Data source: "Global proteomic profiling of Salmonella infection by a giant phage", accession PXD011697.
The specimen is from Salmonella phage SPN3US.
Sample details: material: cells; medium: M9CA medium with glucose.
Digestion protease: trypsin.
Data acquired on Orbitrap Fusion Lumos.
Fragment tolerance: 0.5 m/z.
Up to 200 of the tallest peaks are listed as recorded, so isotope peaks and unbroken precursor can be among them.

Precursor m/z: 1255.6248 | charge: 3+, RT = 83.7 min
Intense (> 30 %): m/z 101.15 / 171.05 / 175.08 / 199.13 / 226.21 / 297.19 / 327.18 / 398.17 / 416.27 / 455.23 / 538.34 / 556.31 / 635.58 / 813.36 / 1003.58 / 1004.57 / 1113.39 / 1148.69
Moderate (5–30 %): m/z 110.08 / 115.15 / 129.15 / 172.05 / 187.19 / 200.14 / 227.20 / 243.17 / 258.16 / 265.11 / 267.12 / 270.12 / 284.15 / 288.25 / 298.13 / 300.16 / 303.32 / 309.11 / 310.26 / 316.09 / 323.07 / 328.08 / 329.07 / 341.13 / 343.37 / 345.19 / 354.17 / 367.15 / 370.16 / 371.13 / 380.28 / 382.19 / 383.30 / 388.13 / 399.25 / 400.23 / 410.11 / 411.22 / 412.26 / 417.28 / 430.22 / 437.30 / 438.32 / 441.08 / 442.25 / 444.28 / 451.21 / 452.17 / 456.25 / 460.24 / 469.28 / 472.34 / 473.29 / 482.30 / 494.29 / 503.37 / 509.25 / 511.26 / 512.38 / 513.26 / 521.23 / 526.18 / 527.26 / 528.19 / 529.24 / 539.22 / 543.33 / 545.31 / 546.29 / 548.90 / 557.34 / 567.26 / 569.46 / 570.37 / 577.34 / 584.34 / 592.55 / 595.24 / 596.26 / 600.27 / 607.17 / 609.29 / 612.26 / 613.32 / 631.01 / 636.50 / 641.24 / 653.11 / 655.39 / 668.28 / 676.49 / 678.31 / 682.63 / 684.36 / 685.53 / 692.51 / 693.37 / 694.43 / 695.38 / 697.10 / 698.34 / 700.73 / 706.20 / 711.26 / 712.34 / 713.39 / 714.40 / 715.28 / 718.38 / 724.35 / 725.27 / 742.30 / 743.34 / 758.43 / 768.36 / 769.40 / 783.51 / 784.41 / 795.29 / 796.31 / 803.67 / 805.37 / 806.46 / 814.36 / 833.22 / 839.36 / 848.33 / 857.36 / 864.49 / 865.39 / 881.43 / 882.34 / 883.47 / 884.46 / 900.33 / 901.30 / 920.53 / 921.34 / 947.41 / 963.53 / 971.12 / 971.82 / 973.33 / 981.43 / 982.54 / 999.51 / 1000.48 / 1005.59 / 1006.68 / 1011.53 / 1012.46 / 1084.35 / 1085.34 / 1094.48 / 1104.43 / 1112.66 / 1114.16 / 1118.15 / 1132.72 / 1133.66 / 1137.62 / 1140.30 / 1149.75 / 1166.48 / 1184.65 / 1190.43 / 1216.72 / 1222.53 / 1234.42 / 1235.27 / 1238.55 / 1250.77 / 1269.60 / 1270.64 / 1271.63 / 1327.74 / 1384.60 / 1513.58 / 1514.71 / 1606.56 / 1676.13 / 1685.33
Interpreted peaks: 175.08 y_1 | 416.27 y_3 | 545.31 y_4 | 1003.58 y_8 | 1132.72 y_9 | 1269.60 y_10 | 635.58 y_10^2 | 1234.42 y_22^2 | 199.13 b_2 | 327.18 b_3 | 398.17 b_4 | 455.23 b_5 | 556.31 b_6 | 613.32 b_7 | 742.30 b_8 | 813.36 b_9 | 900.33 b_10 | 999.51 b_11 | 963.53 b_21^2 | 309.11 b_3-H2O | 538.34 b_6-H2O | 595.24 b_7-H2O | 724.35 b_8-H2O | 981.43 b_11-H2O | 171.05 a_2 | 1112.66 y_19^2 or b_12 | 110.08 immonium H | 417.28 y_3 13C | 546.29 y_4 13C | 814.36 b_9 13C | 901.30 b_10 13C | 982.54 b_11-H2O 13C | 1000.48 b_11 13C
Proposed peptides:
* TPQAGTGEASVIADTAAGPETLNVEDHEPTLFELKR - very high, 99%
Theoretical neutral mass: 3763.8541 Da
Mass error: -0.4 ppm
Explained intensity: 28%
Bonds covered: 18 of 35
From protein: Uncharacterized protein (SPN3US_0243, G5DEY6)
Residues: 66-101
Order not fixed by the main ion series: T1-P2, I12-D14, T15-T21, L22-D26, P29-F32, L34-K35